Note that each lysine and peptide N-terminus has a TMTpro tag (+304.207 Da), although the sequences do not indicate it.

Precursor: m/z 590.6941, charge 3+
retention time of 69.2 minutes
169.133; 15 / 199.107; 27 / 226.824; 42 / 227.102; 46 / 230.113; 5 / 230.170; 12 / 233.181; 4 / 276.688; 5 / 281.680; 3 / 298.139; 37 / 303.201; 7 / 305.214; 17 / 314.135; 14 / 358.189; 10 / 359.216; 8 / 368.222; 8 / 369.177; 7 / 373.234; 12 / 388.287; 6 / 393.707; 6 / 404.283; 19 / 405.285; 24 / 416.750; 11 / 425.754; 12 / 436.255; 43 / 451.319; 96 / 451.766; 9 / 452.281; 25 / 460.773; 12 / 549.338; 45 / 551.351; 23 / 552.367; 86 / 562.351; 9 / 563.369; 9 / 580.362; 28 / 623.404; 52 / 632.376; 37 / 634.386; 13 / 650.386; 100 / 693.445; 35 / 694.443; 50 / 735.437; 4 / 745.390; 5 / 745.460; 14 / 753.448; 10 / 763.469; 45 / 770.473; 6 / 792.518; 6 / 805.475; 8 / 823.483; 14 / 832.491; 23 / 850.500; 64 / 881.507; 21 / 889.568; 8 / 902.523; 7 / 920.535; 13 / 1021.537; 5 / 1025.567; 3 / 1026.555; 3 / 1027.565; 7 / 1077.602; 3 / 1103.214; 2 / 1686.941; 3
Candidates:
#1 FVTTQPVIEK, very strong
Mods: only the fixed ones | Intensity explained: 23% | Bonds covered: 8 of 9 | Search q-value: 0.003 | Neutral mass: 1769.060 Da | Order not fixed by the main ion series: none
Explained peaks: 281.68 (y2-H2O++), 305.21 (cleaved tag), 451.32 (y1), 452.28 (b1), 551.35 (b2), 562.35 (y2-H2O), 580.36 (y2), 634.39 (b3-H2O), 693.45 (y3), 735.44 (b4-H2O), 753.45 (b4), 792.52 (y4), 881.51 (b5), 889.57 (y5)

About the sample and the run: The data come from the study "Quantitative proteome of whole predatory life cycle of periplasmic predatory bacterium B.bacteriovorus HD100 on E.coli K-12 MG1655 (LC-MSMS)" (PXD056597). The sample material stems from Bdellovibrio bacteriovorus HD100. Sample details: strain: HD100 and K-12 MG1655; material: cell pellet; genotype: wild type; medium: Ca/HEPES buffer. Proteolytic enzyme: trypsin. The experiment used Orbitrap Fusion Lumos as its mass spectrometer.